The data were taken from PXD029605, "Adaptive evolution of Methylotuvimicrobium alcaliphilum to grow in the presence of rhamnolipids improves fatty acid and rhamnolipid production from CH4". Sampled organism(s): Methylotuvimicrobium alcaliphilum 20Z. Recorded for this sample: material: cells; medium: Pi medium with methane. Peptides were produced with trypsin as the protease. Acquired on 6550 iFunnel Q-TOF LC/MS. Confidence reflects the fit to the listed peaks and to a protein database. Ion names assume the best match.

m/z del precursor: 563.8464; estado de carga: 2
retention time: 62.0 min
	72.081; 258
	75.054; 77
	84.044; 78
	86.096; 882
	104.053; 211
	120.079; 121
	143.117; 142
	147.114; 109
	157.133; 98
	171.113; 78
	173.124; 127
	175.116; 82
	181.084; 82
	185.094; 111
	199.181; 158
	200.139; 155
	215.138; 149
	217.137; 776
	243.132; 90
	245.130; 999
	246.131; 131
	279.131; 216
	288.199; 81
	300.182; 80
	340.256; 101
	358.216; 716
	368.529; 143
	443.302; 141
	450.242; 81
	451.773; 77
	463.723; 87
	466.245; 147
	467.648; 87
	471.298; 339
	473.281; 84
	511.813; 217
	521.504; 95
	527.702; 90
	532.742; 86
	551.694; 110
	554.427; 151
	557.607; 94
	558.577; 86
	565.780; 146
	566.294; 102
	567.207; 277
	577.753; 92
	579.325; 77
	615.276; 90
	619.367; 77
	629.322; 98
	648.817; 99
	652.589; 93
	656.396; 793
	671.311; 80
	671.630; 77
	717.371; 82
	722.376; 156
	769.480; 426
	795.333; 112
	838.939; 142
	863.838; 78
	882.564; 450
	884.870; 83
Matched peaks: 147.114: y1 +K | 656.396: y6 | 769.480: y7 +I | 882.564: y8 +L | 245.130: b2 +ML | 358.216: b3 +L | 471.298: b4 +I | 217.137: a2 | 443.302: a4 | 86.096: L/I immonium | 104.053: M immonium
Peptide: MLLIPAIDLK
Chance of being right: 90%
Modified residues: none
Elemental formula: C53H95N11O13S
Precursor error: -4.4 ppm
Intensity explained: 49%
Backbone bonds with an ion: 4 of 9
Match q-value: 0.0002
Protein: 1-(5-phosphoribosyl)-5-[(5-phosphoribosylamino)methylideneamino] imidazole-4-carboxamide isomerase (hisA, G4SUF3)
Protein positions: 1-10
Organism: Methylotuvimicrobium alcaliphilum
Residues the ladder does not order: M1-L2, P5-L9